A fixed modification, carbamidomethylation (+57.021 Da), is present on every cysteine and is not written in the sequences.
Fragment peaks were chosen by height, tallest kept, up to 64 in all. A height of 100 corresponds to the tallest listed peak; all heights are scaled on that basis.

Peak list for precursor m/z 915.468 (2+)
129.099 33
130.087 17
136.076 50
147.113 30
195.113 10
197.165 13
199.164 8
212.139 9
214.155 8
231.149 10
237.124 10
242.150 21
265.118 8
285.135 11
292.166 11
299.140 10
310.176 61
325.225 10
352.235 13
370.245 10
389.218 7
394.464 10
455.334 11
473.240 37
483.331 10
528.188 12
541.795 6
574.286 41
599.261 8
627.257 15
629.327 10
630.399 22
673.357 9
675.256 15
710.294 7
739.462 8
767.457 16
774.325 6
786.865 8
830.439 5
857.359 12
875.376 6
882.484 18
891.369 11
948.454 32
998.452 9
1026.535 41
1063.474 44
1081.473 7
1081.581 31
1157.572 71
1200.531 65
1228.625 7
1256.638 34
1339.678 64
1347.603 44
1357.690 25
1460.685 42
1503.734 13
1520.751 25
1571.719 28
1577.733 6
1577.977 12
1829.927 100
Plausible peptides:
- KIQLFHDSGMVTYYK: confident
Chemical formula: C85H128N20O23S; Matched intensity: 77%; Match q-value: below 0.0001
Ions assigned:
mz,ion
147.113,y1
310.176,y2
473.240,y3
574.286,y4
673.357,y5
948.454,y8
1063.474,y9
1200.531,y10
1347.603,y11
1460.685,y12
370.245,b3
483.331,b4
630.399,b5
767.457,b6
882.484,b7
1026.535,b9
1157.572,b10
1256.638,b11
1357.690,b12
1520.751,b13
130.087,y1-NH3
292.166,y2-H2O
1571.719,y13-NH3
352.235,b3-H2O
1339.678,b12-H2O
1503.734,b13-NH3
455.334,a4
739.462,a6
1829.927,prec
214.155,int(IQ-CO)
237.124,int(TY-CO)
242.150,int(IQ)
265.118,int(TY)
285.135,int(FH)
389.218,int(QLF)
136.076,immonium Y

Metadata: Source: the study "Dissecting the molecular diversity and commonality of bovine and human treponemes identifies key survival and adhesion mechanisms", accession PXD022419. The sample was digested using trypsin. Instrument used: Q Exactive.